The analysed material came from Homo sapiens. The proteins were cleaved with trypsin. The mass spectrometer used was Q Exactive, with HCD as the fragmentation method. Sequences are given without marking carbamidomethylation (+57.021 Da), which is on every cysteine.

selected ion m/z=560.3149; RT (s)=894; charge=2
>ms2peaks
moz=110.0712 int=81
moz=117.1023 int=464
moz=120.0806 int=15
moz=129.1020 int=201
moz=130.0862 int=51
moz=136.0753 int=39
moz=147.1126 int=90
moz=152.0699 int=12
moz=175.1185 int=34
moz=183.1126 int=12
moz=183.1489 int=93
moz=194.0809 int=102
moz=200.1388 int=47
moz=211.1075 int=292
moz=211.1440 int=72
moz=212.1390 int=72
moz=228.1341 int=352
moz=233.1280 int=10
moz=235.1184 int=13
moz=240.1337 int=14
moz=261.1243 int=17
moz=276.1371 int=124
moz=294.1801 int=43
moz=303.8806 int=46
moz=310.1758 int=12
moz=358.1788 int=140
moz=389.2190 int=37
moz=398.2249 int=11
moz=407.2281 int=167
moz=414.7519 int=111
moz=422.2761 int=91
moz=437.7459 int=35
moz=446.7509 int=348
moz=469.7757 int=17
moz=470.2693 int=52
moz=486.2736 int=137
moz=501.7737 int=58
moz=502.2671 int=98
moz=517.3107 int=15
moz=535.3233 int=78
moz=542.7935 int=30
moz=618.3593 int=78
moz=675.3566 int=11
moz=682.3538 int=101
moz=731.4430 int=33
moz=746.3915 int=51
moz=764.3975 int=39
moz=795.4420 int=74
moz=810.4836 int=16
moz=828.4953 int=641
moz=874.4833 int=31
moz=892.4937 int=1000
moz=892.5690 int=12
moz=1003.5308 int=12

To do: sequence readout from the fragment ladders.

Converting the precursor at m/z 560.3149 (2+) to neutral mass gives 1118.615 Da.

For the y series, read from the C-terminus and start from water plus a proton (19.018):
y1 147.1126: +128.0948 = K
y2 310.1758: +163.0632 = Y
y3 407.2281: +97.0523 = P
y4 535.3233: +128.0952 = K
y5 682.3538: +147.0305 = M(+15.99)
y6 795.4420: +113.0882 = L/I
y7 892.4937: +97.0517 = P
MH+ minus the last y ion: 227.13 = a gap that fits A + R, or L/I + N, or Q + V (order open)

Reading, N- to C-terminus: <227.13>PLM[Oxidation]KPYK (unresolved stretches are given as masses). L stands for leucine or isoleucine, which have the same mass.

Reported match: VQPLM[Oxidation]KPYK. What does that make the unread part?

227.13: VQ, 227.127 by calculation
The peptide's calculated mass is 1118.616 Da.

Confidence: almost certain, 99%
Peak assignments:
  129.1020 y1-H2O
  130.0862 y1-NH3
  136.0753 imm. Y
  147.1126 y1
  183.1489 int PL-CO
  200.1388 a2
  211.1075 b2-NH3
  211.1440 int PL
  228.1341 b2
  261.1243 int LM[Oxidation]
  276.1371 int M[Oxidation]K
  310.1758 y2
  358.1788 int PLM[Oxidation]
  389.2190 y3-H2O
  398.2249 y6²⁺
  407.2281 y3
  414.7519 y7-CH4SO²⁺
  446.7509 y7²⁺
  486.2736 int PLM[Oxidation]K
  502.2671 y8-NH3²⁺
  517.3107 y4-H2O
  535.3233 y4
  618.3593 y5-CH4SO
  682.3538 y5
  731.4430 y6-CH4SO
  746.3915 int PLM[Oxidation]KPY
  795.4420 y6
  828.4953 y7-CH4SO
  892.4937 y7
  1003.5308 y8-NH3